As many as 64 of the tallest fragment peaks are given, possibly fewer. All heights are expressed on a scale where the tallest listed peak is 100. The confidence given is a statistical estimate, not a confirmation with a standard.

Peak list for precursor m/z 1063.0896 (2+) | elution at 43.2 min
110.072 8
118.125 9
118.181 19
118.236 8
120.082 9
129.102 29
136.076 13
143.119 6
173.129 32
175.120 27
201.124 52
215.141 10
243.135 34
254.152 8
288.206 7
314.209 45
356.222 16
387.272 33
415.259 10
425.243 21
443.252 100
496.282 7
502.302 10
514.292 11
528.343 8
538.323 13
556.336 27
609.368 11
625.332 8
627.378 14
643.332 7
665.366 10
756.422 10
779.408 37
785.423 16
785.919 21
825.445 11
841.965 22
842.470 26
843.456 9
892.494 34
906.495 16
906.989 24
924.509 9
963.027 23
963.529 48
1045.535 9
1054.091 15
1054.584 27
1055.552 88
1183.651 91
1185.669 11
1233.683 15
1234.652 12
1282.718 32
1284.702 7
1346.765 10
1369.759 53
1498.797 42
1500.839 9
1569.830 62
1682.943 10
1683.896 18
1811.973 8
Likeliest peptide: SILEIAESVKYINYDVIR (prob. 50%); or SLLEIAESVKYINYDVIR (prob. 50%)
These differ only by I and L, which have the same mass.
Neutral mass: 2124.165 Da
Ion assignments for the first candidate: b4 443.252 | y9 1183.651 | y8 1055.552 | y13 1569.830 | y11 1369.759 | b2 201.124 | y16²⁺ iso1 963.529 | b3 314.209 | y12 1498.797 | y6 779.408 | y7 892.494 | internal-LE 243.135 | y3 387.272 | y10 1282.718 | a2 173.129 | b5 556.336 | parent-NH3²⁺ 1054.584 | y1 175.120 | y14²⁺ iso1 842.470 | y15²⁺ iso1 906.989 | y16²⁺ 963.027 | y14²⁺ 841.965 | y13²⁺ iso1 785.919 | b4-H2O 425.243 | y13²⁺ 785.423 | y15²⁺ 906.495 | internal-ILE 356.222 | b11 1233.683 | parent-H2O²⁺ 1054.091 | b6 627.378 | Imm-Y 136.076 | b5-H2O 538.323 | b6-H2O 609.368 | b8-H2O 825.445 | a4 415.259 | y4 502.302 | y5 665.366 | y14 1682.943 | internal-LE-CO 215.141 | b12 1346.765 | b7 756.422 | b8 843.456 | b9-H2O 924.509 | y15 1811.973 | a5 528.343 | y2 288.206

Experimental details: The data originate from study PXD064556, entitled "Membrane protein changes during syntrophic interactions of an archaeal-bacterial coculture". The study's record names Nitratidesulfovibrio vulgaris str. Hildenborough and Methanococcus maripaludis S2. Recorded for this sample: treatment: monoculture; material: whole cells; medium: CCMA medium, anaerobic, 37 °C; time: stationary phase. enzyme=trypsin. Instrument: Orbitrap Exploris 480 (fragmentation by HCD).